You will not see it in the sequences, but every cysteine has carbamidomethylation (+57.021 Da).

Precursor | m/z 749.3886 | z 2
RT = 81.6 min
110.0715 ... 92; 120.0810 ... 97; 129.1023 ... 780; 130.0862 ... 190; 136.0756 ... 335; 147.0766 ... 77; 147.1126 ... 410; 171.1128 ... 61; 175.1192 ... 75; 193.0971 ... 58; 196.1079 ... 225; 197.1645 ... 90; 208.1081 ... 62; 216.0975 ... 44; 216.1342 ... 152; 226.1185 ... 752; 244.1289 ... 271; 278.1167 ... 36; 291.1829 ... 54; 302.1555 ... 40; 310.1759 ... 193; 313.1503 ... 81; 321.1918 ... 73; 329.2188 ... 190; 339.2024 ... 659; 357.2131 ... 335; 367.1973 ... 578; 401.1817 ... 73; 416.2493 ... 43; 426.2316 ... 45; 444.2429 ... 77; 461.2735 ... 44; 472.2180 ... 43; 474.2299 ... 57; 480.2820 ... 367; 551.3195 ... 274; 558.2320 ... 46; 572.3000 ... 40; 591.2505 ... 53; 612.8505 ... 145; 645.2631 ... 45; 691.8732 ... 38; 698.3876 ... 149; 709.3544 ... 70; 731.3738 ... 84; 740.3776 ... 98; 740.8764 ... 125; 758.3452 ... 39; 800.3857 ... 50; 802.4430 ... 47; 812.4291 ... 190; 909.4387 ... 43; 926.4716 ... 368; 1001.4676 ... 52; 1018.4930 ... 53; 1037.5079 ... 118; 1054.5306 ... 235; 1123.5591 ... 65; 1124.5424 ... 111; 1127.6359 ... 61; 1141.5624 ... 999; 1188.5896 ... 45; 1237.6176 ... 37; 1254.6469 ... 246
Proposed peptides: {"[Formyl]-SKLSQNNFALGYK": 0.80, "S[Formyl]KLSQNNFALGYK": 0.05}
Precursor neutral mass: 1496.763 Da
Peak annotations for the first candidate:
  120.0810 Imm-F
  129.1023 y1-H2O
  130.0862 y1-NH3
  136.0756 Imm-Y
  147.1126 y1
  171.1128 int LG
  216.0975 int SQ
  216.1342 a2
  226.1185 b2-H2O
  244.1289 b2
  310.1759 y2
  329.2188 a3
  339.2024 b3-H2O
  357.2131 b3
  367.1973 y3
  416.2493 a4
  426.2316 b4-H2O
  444.2429 b4
  474.2299 b8++
  480.2820 y4
  551.3195 y5
  572.3000 b5
  691.8732 y12++
  698.3876 y6
  740.3776 precursor-H2O++
  740.8764 precursor-NH3++
  800.3857 b7
  812.4291 y7
  909.4387 y8-NH3
  926.4716 y8
  1001.4676 b9-NH3
  1018.4930 b9
  1037.5079 y9-NH3
  1054.5306 y9
  1123.5591 y10-H2O
  1124.5424 y10-NH3
  1141.5624 y10
  1188.5896 b11
  1237.6176 y11-NH3
  1254.6469 y11

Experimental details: Origin (species): Mus musculus. Sample conditions: genotype: wild type; material: heart; extract: integral membrane fraction (carbonate-extracted); time: adult. Digest: trypsin.